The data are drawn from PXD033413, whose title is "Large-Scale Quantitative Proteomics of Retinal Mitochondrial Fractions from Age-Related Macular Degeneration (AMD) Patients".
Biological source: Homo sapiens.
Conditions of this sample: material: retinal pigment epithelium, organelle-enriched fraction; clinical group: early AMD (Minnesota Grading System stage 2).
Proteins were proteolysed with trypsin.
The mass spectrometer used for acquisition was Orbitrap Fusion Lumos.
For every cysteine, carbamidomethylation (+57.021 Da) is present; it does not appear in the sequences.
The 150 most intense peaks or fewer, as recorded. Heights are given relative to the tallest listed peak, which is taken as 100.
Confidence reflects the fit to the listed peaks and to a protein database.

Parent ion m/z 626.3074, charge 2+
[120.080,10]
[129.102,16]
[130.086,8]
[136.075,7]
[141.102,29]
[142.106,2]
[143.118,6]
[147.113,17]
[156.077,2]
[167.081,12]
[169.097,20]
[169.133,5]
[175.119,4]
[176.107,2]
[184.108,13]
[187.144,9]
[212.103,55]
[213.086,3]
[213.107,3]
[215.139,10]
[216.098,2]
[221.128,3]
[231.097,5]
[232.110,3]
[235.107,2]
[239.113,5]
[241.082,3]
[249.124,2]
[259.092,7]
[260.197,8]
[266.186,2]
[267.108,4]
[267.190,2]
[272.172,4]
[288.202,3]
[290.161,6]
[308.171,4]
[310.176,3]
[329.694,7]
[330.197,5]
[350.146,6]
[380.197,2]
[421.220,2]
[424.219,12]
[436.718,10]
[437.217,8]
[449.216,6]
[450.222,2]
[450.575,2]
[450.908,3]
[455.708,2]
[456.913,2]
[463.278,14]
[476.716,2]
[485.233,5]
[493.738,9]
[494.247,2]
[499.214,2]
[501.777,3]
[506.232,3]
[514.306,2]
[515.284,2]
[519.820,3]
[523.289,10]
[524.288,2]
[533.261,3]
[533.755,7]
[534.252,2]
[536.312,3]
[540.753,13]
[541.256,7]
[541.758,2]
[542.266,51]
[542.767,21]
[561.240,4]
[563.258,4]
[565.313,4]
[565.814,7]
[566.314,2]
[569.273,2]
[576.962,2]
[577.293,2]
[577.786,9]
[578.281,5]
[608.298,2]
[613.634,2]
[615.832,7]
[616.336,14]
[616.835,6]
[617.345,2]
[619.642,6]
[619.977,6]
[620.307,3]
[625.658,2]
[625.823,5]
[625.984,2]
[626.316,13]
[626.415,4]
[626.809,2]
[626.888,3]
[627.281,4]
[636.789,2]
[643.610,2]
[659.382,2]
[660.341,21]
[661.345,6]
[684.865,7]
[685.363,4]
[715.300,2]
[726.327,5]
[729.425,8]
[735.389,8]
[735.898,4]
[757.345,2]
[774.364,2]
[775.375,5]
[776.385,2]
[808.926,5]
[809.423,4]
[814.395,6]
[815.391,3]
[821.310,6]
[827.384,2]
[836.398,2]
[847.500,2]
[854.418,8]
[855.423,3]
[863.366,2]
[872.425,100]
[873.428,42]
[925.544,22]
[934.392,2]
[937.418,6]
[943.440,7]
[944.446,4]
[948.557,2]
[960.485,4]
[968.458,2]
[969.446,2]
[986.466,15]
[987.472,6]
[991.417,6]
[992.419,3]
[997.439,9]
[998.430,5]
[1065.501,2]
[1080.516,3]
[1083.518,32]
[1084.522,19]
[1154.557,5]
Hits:
  PAPNPDHVGGYK (very strong)
Calculated monoisotopic mass: 1250.6044 Da | Precursor mass error: -3.3 ppm | Explained intensity: 57% | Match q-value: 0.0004 | Protein: Electrogenic aspartate/glutamate antiporter SLC25A13, mitochondrial (SLC25A13, Q9UJS0) | Species: Homo sapiens | Observed mass: 1250.600 Da | Termini: one end was not made by the enzyme
Peak labels:
- 129.102: y1-H2O
- 130.086: y1-NH3
- 136.075: Y immonium
- 141.102: a2
- 142.106: a2 iso1
- 147.113: y1
- 169.097: b2
- 184.108: int. PN-CO
- 212.103: int. PN
- 213.086: int. PD
- 213.107: int. PN iso1
- 310.176: y2
- 350.146: int. PDH
- 380.197: b4
- 424.219: y4
- 436.718: y8++
- 437.217: y8++ iso1
- 449.216: int. PDHV
- 450.222: int. PDHV iso1
- 493.738: y9++
- 506.232: int. PDHVG
- 523.289: y5
- 524.288: y5 iso1
- 533.261: y10-H2O++
- 533.755: y10-NH3++
- 534.252: y10-NH3++ iso1
- 542.266: y10++
- 542.767: y10++ iso1
- 561.240: int. PNPDH
- 563.258: int. PDHVGG
- 569.273: y11-NH3++
- 577.786: y11++
- 660.341: y6
- 661.345: y6 iso1
- 775.375: y7
- 776.385: y7 iso1
- 854.418: y8-H2O
- 855.423: y8-H2O iso1
- 872.425: y8
- 873.428: y8 iso1
- 968.458: y9-H2O
- 969.446: y9-NH3
- 986.466: y9
- 987.472: y9 iso1
- 1065.501: y10-H2O
- 1083.518: y10
- 1084.522: y10 iso1
- 1154.557: y11